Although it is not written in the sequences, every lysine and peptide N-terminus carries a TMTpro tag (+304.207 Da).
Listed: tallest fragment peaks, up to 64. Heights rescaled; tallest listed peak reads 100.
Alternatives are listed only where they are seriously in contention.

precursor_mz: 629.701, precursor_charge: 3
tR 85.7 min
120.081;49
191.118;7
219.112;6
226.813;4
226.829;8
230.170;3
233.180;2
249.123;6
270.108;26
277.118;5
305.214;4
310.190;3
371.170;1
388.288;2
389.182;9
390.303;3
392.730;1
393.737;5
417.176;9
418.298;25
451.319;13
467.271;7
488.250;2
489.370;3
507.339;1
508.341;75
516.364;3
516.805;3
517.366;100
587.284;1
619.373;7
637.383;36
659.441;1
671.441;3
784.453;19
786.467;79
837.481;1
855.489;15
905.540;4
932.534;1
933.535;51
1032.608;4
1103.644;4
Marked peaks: 451.319 = y_1 +K | 508.341 = y_2 +G | 637.383 = y_3 +E | 784.453 = y_4 +F | 392.730 = y_4++ | 855.489 = y_5 +A | 418.298 = b_1 +L | 517.366 = b_2 +V | 671.441 = b_4 +PG | 786.467 = b_5 +D | 933.535 = b_6 +F | 1032.608 = b_7 +V | 1103.644 = b_8 +A | 619.373 = y_3-H2O | 310.190 = y_3-H2O++ | 837.481 = y_5-H2O | 390.303 = a_1 | 489.370 = a_2 | 905.540 = a_6 | 191.118 = internal-AF-CO | 219.112 = internal-AF | 249.123 = internal-FE-CO | 270.108 = internal-PGD | 277.118 = internal-FE | 417.176 = internal-PGDF | 587.284 = internal-PGDFVA | 120.081 = Imm-F | 305.214 = cleaved tag
Proposed sequence: LVPGDFVAFEGK (confidence 99%)
Formula: C77[13C]14H141N15[15N]4O23 | Share of listed intensity explained: 91% | Protein: Uncharacterized protein (Bd3355, Q6MI24) | Position in protein: 152-163 | Neutral mass: 1886.081 Da

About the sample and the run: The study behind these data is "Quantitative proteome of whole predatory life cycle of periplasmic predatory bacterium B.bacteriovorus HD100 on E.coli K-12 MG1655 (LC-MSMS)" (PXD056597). The sample material stems from Bdellovibrio bacteriovorus HD100. Sample details: strain: HD100 and K-12 MG1655; material: cell pellet; genotype: wild type; medium: Ca/HEPES buffer. Enzyme: trypsin. Instrument = Orbitrap Fusion Lumos.